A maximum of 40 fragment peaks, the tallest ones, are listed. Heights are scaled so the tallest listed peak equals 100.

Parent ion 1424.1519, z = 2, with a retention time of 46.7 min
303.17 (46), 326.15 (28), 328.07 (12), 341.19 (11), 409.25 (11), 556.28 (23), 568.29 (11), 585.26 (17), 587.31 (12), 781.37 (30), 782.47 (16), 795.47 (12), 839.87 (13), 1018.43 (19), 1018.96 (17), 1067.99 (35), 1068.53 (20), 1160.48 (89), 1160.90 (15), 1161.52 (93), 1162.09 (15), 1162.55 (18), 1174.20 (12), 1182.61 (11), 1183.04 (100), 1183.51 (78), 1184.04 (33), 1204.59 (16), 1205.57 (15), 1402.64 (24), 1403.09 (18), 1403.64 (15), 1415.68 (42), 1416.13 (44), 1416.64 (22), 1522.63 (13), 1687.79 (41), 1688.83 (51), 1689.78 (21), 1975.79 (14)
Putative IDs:
#1 GTPLDTEVPMERVFDYSEYWEGAR, highly likely, 90%
Mods: none
Molecular formula: C127H183N31O42S
Bond coverage: 7 of 23
Source protein: Pyruvate carboxylase, mitochondrial (PC, P11498)
Location: 819-842
Protein's organism: Homo sapiens
Neutral mass: 2846.289 Da
Fragment ions: y3 303.17; a4 341.19; b6-NH3 568.29; b6 585.26; y6 781.37; y6+i 782.47; b8-H2O 795.47; y13²⁺ 839.87; y16²⁺ 1018.43; y9 1160.48; y19²⁺ 1182.61; precursor-NH3²⁺ 1416.13; b15 1687.79; b15+i 1688.83

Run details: Sample from Homo sapiens. Proximity labeling with split TurboID in HEK293A cells co-transfected with NTD-RRP1B and CTD-PP1g, labeled with biotin for 4 h, to identify proteins near the RRP1B–PP1γ complex. Biotinylated proteins were affinity-purified and either digested on-bead or separated by SDS-PAGE. Conditions of this sample: strain: HEK293A; material: cells; genotype: co-transfected NTD-RRP1B and CTD-PP1g split TurboID; treatment: biotin labeling; time: 4 h biotin labeling; extract: streptavidin affinity purification, on-bead digestion. Digestion: trypsin. Tandem mass spectra were obtained on LTQ Orbitrap by means of HCD fragmentation. Fragments were measured at unit resolution, so match them within 0.5 m/z.